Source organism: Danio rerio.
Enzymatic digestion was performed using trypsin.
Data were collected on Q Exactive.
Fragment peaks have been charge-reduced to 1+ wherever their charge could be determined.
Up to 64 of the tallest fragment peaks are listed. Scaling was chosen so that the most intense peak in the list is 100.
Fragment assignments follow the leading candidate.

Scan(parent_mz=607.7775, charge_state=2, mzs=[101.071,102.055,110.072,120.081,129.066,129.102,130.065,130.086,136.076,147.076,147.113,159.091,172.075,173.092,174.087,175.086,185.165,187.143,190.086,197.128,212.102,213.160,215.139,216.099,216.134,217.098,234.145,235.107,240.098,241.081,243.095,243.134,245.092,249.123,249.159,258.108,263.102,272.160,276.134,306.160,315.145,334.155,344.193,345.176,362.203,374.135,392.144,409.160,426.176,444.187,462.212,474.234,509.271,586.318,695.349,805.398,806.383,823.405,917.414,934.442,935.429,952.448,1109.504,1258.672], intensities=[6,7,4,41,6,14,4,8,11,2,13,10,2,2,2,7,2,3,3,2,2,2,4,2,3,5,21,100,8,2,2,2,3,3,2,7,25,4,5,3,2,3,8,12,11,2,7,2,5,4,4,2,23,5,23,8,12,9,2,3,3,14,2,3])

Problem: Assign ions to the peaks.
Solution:
101.07: immonium Q
102.06: immonium E
120.08: immonium F
129.10: y1-H2O
130.09: y1-NH3
147.11: y1
159.09: immonium W
216.10: int. QS
216.13: y2-H2O
234.15: y2
235.11: a2
240.10: int. EQ-H2O
245.09: b2-H2O
258.11: int. EQ
263.10: b2
276.13: int. FQ
306.16: int. WF-CO
315.15: int. QW
334.16: int. WF
344.19: y3-H2O
345.18: y3-NH3
362.20: y3
374.14: b3-H2O
392.14: b3
426.18: int. EQW-H2O
444.19: int. EQW
462.21: int. QWF
509.27: y4
695.35: y5
805.40: y6-H2O
806.38: y6-NH3
823.41: y6
934.44: y7-H2O
935.43: y7-NH3
952.45: y7

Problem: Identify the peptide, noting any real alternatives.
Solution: DFEQWFQSK
Certainty: confident
Could also be: n/a

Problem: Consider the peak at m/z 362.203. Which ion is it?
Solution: m/z 362.203 is labelled y3, which refers to the last 3 residues (QSK), charge 1+.

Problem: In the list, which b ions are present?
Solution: b2 and b3.